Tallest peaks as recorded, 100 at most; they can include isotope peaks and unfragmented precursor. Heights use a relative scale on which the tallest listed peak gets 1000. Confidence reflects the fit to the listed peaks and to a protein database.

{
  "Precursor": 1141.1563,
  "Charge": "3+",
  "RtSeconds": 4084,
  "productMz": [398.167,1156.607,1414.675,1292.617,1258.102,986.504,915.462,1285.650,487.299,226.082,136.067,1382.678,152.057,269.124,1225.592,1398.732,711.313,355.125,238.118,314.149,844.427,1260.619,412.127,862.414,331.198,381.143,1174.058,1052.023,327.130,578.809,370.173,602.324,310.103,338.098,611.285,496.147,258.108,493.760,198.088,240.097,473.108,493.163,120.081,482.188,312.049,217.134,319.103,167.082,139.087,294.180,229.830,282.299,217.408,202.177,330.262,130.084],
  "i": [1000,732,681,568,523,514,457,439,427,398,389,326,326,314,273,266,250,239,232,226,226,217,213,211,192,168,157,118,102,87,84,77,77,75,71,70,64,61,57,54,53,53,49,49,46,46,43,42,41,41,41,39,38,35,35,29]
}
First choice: AS[Phospho]QEPFS[Phospho]PAEDVM[Oxidation]ETDLLEGLAANQDRPSK (near certain)
Elemental formula: C137H219N37O59P2S
Monoisotopic mass: 3420.4470 Da
Explained intensity: 63%
Bond coverage: 13 of 29
Precursor neutral mass: 3420.447 Da
Residues whose order the peaks leave open: A1-E4, P5-S7, P8-A9, E10-D11, V12-L17, G20-L21, N24-Q25, P28-K30
Assigned peaks:
331.198 y3+
487.299 y4+
602.324 y5+
844.427 y7+
915.462 y8+
986.504 y9+
493.760 y9++
1156.607 y11+
578.809 y11++
1285.650 y12+
1398.732 y13+
1052.023 y19++
1174.058 y21++
1258.102 y23++
496.147 b4+
130.084 y1-NH3+
1292.617 y24-H3PO4++
1414.675 y26-H3PO4++
269.124 b3-H3PO4+
398.167 b4-H3PO4+
240.097 int(QE-H2O)
258.108 int(QE)
412.127 int(PFS[Phospho])
493.163 int(M[Oxidation]ETD)
120.081 Imm-F

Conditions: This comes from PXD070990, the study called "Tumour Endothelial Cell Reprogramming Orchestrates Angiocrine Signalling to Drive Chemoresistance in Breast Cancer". Sample from Mus musculus. Sample conditions: strain: MMTV-PyMT tumour-derived cancer cells; material: cultured tumour epithelial cells; time: 2 days; extract: phosphopeptides (TiO2 enrichment). The proteins were cleaved with trypsin. For these measurements the instrument was Q Exactive.